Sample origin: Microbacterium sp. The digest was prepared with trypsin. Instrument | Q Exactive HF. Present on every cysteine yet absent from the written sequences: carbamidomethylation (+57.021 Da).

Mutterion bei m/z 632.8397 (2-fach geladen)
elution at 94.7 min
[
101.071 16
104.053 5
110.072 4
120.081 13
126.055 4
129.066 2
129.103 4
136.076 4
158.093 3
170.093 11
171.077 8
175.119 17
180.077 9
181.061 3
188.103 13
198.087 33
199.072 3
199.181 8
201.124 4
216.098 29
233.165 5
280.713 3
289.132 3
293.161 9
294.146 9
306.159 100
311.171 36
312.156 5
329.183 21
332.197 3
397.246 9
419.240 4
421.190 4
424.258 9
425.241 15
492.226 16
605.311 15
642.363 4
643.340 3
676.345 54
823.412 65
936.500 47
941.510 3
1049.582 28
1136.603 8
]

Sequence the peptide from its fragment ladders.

For the precursor at m/z 632.8397 in charge state 2+, the neutral mass is 1263.665 Da.

For the y series, read from the C-terminus and start from water plus a proton (19.018):
y1 175.119: +156.101 = R
y2 306.159: +131.040 = M
y3 421.190: +115.031 = D
y4 492.226: +71.036 = A
y5 605.311: +113.085 = L/I
y6 676.345: +71.034 = A
y7 823.412: +147.067 = F
y8 936.500: +113.088 = L/I
y9 1049.582: +113.082 = L/I
y10 1136.603: +87.021 = S
Step from the final y ion to the whole peptide (MH+): 128.07 = Q

b series, N-terminal residue first, counted from a proton (1.007):
b2 216.098: +215.091 = a gap consistent with N + T, or Q + S
b3 329.183: +113.085 = L/I

The spectrum matches QSILFAIADMR, whose calculated mass is 1263.665 Da. Note that the steps do not separate L from I.

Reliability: high
Peaks accounted for:
101.07  a(1)
104.05  imm M
120.08  imm F
158.09  y(1)-17
175.12  y(1)
188.10  a(2)
198.09  b(2)-18
199.07  b(2)-17
201.12  int(SI)
216.10  b(2)
289.13  y(2)-17
306.16  y(2)
311.17  b(3)-18
312.16  b(3)-17
329.18  b(3)
332.20  int(LFA)
421.19  y(3)
424.26  b(4)-18
425.24  b(4)-17
492.23  y(4)
605.31  y(5)
642.36  b(6)-18
643.34  b(6)-17
676.35  y(6)
823.41  y(7)
936.50  y(8)
941.51  b(9)-18
1049.58  y(9)
1136.60  y(10)